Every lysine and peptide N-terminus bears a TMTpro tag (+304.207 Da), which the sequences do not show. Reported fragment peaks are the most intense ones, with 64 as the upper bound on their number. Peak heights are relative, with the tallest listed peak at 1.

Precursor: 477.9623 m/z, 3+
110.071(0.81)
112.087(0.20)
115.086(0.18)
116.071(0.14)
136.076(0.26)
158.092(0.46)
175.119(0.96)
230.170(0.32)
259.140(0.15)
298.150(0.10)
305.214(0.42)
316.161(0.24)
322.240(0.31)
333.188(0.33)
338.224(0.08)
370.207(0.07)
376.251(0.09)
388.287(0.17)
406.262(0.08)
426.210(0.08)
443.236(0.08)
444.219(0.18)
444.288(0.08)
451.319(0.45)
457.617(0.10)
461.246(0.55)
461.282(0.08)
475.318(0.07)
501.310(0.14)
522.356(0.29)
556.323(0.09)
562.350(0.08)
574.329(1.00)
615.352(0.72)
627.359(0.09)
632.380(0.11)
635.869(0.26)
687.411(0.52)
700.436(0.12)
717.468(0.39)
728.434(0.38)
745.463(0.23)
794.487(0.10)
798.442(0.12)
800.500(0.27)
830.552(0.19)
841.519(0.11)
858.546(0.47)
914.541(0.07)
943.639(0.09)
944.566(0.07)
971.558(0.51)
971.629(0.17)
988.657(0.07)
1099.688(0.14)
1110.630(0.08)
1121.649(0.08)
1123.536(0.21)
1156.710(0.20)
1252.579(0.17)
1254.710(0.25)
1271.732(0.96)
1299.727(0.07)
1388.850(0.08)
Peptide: RGNLLLQGTR (99%)
Mass error: +0.6 ppm | Share of listed intensity explained: 59% | Bonds covered: 9 of 9 | Protein: Chondroitin sulfate proteoglycan 4 (Cspg4, Q8VHY0) | Position in protein: 836-845 | Protein's organism: Mus musculus | Order not shown by the fragments: none
Interpreted peaks:
112.087 R-NH3 immonium
158.092 y1-NH3
175.119 y1
259.140 y2-NH3
305.214 intact tag
316.161 y3-NH3
333.188 y3
443.236 y4-H2O
444.219 y4-NH3
461.246 y4
501.310 b2-NH3
556.323 y5-H2O
574.329 y5
615.352 b3-NH3
632.380 b3
687.411 y6
717.468 a4
728.434 b4-NH3
745.463 b4
800.500 y7
830.552 a5
841.519 b5-NH3
858.546 b5
914.541 y8
943.639 a6
971.558 y9
971.629 b6
1099.688 b7
1156.710 b8

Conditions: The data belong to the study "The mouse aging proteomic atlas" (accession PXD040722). Sampled organism(s): Mus musculus. Experimental condition: strain: C57BL/6J; genotype: wild type; mixed in run: ages 6, 15, 24 and 30 months. Protease for the digest: trypsin. MS used: Orbitrap Fusion Lumos.